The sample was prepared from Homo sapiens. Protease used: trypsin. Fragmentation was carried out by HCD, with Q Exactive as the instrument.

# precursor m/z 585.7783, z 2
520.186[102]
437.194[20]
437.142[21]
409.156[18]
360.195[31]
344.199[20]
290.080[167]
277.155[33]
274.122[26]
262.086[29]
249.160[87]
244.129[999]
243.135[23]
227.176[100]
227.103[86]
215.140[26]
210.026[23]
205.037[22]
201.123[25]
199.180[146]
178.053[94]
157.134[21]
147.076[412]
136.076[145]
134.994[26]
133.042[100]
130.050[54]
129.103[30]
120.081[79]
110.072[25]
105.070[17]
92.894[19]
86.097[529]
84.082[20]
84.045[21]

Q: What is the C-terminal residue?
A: Q, that is, glutamine.

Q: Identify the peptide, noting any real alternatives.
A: YIC(cam)EFTIPQ - 90%

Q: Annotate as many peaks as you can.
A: imm E-H2O (84.05), imm L/I (86.10), imm F (120.08), y1-NH3 (130.05), imm C(cam) (133.04), imm Y (136.08), y1 (147.08), internal TI (215.14), y2-NH3 (227.10), y2 (244.13), a2 (249.16), internal C(cam)E-CO (262.09), internal IC(cam) (274.12), b2 (277.16), internal C(cam)E (290.08), b3 (437.19)